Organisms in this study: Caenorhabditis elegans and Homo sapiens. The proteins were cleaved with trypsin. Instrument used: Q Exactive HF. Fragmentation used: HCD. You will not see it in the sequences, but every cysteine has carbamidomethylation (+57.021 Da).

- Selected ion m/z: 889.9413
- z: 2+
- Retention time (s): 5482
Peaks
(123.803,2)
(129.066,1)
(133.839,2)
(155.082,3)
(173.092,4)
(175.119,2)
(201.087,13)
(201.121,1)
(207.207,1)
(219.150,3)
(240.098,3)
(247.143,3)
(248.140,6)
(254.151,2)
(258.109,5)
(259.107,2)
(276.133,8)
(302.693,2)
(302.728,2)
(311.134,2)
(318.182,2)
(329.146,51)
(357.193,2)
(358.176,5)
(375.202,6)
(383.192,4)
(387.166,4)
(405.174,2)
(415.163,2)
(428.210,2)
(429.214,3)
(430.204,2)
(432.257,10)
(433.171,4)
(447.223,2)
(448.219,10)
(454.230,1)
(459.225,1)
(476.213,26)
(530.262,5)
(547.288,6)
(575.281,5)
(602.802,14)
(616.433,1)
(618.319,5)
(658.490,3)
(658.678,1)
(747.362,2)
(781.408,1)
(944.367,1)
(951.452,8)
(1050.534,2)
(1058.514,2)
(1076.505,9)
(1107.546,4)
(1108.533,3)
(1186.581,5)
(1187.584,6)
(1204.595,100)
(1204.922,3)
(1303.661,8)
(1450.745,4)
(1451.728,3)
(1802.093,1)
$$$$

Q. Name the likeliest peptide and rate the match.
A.
#1 AEQFVPGVGFEADREK [firm]

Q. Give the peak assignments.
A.
155.08	internal-PG
173.09	a2
201.09	b2
219.15	internal-FV-CO
240.10	internal-EQ-H2O
247.14	internal-FV
248.14	internal-QF-CO
254.15	internal-VPG
258.11	internal-EQ
276.13	internal-QF
311.13	b3-H2O
329.15	b3
375.20	internal-QFV
387.17	internal-EQF-H2O
405.17	internal-EQF
432.26	y3
448.22	a4
476.21	b4
530.26	y4-NH3
547.29	y4
575.28	b5
602.80	y11 2+
618.32	y5
747.36	y6
951.45	y8
1107.55	y10
1186.58	y11-H2O
1187.58	y11-H2O 13C
1204.60	y11
1303.66	y12
1450.75	y13

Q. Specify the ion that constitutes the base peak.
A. m/z 1204.595 is assigned as y11, that is, the last 11 residues (PGVGFEADREK), charge 1+.

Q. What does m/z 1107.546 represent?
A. m/z 1107.546 is identified as y10, representing the last 10 residues (GVGFEADREK), charge 1+.

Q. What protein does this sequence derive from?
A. Cytochrome c oxidase subunit 6A, mitochondrial (cox-6A, Q20779, Caenorhabditis elegans), residues 112 to 127.

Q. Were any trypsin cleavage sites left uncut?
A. 1 in total, after R14.